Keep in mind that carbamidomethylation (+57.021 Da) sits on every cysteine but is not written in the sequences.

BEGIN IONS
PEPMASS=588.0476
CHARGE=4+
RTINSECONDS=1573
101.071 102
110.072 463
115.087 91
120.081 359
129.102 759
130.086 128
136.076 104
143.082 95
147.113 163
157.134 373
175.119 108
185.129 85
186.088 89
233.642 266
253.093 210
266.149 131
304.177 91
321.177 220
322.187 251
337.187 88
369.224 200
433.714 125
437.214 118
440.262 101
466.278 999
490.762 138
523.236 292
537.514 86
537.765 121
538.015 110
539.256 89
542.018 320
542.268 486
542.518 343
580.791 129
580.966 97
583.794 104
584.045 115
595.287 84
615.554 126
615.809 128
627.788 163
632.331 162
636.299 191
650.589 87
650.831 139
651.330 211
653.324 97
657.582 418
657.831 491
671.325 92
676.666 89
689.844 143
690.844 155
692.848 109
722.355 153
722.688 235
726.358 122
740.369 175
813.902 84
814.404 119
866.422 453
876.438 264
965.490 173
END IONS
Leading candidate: ALHDTGKFTDGQLVSQKSDSSK (confidence 99%)
Mods: none
Chemical formula: C99H161N29O37
From protein: Egl nine homolog 1 (EGLN1, Q9GZT9)
Organism: Homo sapiens
Measured neutral mass: 2348.161 Da
Order not fixed by the main ion series: A1-L2, T5-G6, G11-Q12, S15-Q16, S18-D19
Ion assignments: 101.071 -> immonium Q | 110.072 -> immonium H | 120.081 -> immonium F | 129.102 -> y(1)-18 | 130.086 -> y(1)-17 | 147.113 -> y(1) | 157.134 -> a(2) | 185.129 -> b(2) | 304.177 -> b(3)-18 | 321.177 -> y(3) | 322.187 -> b(3) | 433.714 -> y(8)^2 | 437.214 -> b(4) | 523.236 -> y(5) | 542.018 -> y(20)^4 | 542.268 -> y(20)^4 M+1 | 542.518 -> y(20)^4 M+2 | 583.794 -> precursor-17^4 | 584.045 -> precursor-17^4 M+1 | 595.287 -> b(6) | 627.788 -> b(12)-17^2 | 632.331 -> y(12)^2 | 636.299 -> b(12)^2 | 651.330 -> y(6) | 676.666 -> y(19)^3 | 689.844 -> y(13)^2 | 692.848 -> b(13)^2 | 722.355 -> y(20)^3 | 722.688 -> y(20)^3 M+1 | 740.369 -> y(14)^2 | 813.902 -> y(15)^2 | 814.404 -> y(15)^2 M+1 | 866.422 -> y(8) | 965.490 -> y(9)

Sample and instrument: Origin (species): Homo sapiens. Recorded for this sample: strain: HEK293T; medium: DMEM with 10% fetal calf serum and 2 mM glutamine; method: Q Exactive, HCD, label-free. The protease here was trypsin. The technique used to fragment the peptides was HCD.